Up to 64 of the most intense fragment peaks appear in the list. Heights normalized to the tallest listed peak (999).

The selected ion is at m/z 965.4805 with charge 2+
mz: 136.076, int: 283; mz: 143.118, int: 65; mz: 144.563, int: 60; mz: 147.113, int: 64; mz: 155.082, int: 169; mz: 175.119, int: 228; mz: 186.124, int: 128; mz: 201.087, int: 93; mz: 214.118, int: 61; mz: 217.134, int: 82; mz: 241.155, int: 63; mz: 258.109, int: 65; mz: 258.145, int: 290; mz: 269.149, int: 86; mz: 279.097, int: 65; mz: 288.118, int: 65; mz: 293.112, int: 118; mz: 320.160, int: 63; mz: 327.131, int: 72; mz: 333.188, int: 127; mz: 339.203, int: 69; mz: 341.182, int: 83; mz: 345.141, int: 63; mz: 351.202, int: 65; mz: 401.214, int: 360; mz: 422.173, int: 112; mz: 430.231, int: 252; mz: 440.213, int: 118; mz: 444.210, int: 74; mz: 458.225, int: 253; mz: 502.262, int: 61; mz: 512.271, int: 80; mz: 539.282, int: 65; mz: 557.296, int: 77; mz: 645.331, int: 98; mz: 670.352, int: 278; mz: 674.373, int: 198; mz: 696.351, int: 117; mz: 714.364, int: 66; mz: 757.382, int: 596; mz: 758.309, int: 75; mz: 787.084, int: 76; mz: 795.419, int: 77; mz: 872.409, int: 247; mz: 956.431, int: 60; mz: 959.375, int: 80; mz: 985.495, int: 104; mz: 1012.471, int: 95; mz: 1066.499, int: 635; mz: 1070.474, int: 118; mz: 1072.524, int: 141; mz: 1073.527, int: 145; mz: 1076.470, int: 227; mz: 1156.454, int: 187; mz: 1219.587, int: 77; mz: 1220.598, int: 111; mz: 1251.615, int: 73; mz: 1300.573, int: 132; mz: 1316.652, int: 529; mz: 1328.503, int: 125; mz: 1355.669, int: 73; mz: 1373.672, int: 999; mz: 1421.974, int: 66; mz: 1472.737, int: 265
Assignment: AESGLVGPFSLDSPATPER
Estimated confidence: 99%
Could also be: n/a
Mods: none; Molecular formula: C84H132N22O30; Monoisotopic mass: 1928.9480 Da; Precursor mass error: -0.8 ppm; Matched intensity: 57%; Bonds covered: 15 of 18; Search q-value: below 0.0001; Observed mass: 1928.946 Da; Order taken from the database: A1-E2, P14-A15, P17-E18
Fragment annotation:
- internal-GP, 155.082
- y1, 175.119
- b2, 201.087
- internal-SGL, 258.145
- b3, 288.118
- b4-18, 327.131
- b4, 345.141
- y3, 401.214
- a5, 430.231
- b5-18, 440.213
- b5, 458.225
- y4, 502.262
- b6-18, 539.282
- b6, 557.296
- y6, 670.352
- y7, 757.382
- y8, 872.409
- y9, 985.495
- y10, 1072.524
- y10 iso1, 1073.527
- y11, 1219.587
- y11 iso1, 1220.598
- y12, 1316.652
- y13-18, 1355.669
- y13, 1373.672
- y14, 1472.737

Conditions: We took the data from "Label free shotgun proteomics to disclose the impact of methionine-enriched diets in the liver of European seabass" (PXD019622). The sample analysed here came from Dicentrarchus labrax. Sample conditions: material: liver; time: 85 days of feeding. Protein digestion was performed with trypsin. Measurements were performed with Q Exactive as the instrument.